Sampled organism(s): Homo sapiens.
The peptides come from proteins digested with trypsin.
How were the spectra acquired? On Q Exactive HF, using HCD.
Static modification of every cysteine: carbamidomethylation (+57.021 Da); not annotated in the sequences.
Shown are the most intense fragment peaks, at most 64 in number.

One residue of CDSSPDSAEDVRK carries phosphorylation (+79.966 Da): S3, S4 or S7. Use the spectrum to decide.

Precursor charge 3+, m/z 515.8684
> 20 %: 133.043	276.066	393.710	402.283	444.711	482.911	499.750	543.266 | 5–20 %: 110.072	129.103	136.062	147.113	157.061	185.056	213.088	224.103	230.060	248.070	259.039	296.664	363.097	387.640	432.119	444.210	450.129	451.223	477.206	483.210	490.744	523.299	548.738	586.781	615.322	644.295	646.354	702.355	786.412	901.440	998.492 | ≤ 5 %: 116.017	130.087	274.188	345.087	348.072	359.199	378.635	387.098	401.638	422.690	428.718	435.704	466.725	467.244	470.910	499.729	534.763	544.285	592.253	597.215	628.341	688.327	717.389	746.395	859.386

The ions b(4) at 450.129 and y(9)²⁺ at 548.738 fit S7 and not S4. Judged by b(3) at 363.097, b(4) at 450.129 and y(9)²⁺ at 548.738, the fit is to S7 and not to S3. CDSSPDS(+79.97)AEDVRK, modified at S7.

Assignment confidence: 99%
Fragment annotation: y(1) at 147.113 | y(3) at 402.283 | y(5) at 646.354 | y(6) at 717.389 | y(6)²⁺ at 359.199 | y(9)²⁺ at 548.738 | y(10)²⁺ at 592.253 | b(2) at 276.066 | b(3) at 363.097 | b(4) at 450.129 | y(1)-H2O at 129.103 | y(1)-NH3 at 130.087 | y(5)-H2O at 628.341 | y(7)-H3PO4 at 786.412 | y(7)-H3PO4²⁺ at 393.710 | y(8)-H3PO4 at 901.440 | y(8)-H3PO4²⁺ at 451.223 | y(9)-H3PO4 at 998.492 | y(9)-H3PO4²⁺ at 499.750 | y(10)-H3PO4²⁺ at 543.266 | y(11)-H3PO4²⁺ at 586.781 | y(12)-H3PO4²⁺ at 644.295 | b(3)-H2O at 345.087 | b(4)-H2O at 432.119 | a(1) at 133.043 | a(2) at 248.070 | parent-H3PO4³⁺ at 483.210 | internal-PD at 213.088